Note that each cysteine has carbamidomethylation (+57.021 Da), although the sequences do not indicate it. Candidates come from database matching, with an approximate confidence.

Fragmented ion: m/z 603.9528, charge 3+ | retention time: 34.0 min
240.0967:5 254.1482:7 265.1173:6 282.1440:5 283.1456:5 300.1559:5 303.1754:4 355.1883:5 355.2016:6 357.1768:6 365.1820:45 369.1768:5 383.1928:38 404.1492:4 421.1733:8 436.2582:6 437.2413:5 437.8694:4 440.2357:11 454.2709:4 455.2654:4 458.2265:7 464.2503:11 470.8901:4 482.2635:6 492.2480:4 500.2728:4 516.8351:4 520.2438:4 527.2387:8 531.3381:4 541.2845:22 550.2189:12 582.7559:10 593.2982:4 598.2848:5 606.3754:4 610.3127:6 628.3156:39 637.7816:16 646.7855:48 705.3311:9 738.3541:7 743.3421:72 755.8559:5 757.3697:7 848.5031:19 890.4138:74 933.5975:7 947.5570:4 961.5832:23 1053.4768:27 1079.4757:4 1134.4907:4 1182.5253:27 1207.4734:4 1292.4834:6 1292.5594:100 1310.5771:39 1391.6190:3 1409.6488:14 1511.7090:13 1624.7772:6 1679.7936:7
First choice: EGLTVQEYFN[+0.9840]STHGAR, almost certain
Molecular formula: C78H116N22O28 | Theoretical neutral mass: 1808.8329 Da | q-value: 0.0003 | Taxon: Caulobacter vibrioides | Order not fixed by the main ion series: E1-L3, Q6-E7, G14-R16
Assignments: b3-18 (282.1440); b3 (300.1559); y3 (303.1754); VQE internal (357.1768); b4-18 (383.1928); QEY internal (421.1733); y4 (440.2357); TVQE internal (458.2265); b5-18 (482.2635); b5 (500.2728); VQEY internal (520.2438); y9^2 (527.2387); y5 (541.2845); y10-18^2 (582.7559); prec-17^3 (598.2848); b6-18 (610.3127); y6 (628.3156); y11-18^2 (646.7855); y12^2 (705.3311); y7 (743.3421); y13^2 (755.8559); b7 (757.3697); y8 (890.4138); y9 (1053.4768); b10 (1182.5253); y11-18 (1292.5594); y11 (1310.5771); y12-18 (1391.6190); y12 (1409.6488)

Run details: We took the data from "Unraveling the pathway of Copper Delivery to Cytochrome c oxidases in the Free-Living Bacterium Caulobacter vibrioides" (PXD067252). The sample analysed here came from Caulobacter vibrioides NA1000. Conditions of this sample: strain: NA1000; material: whole cells. Enzyme used for proteolysis: trypsin. Instrument = timsTOF Pro.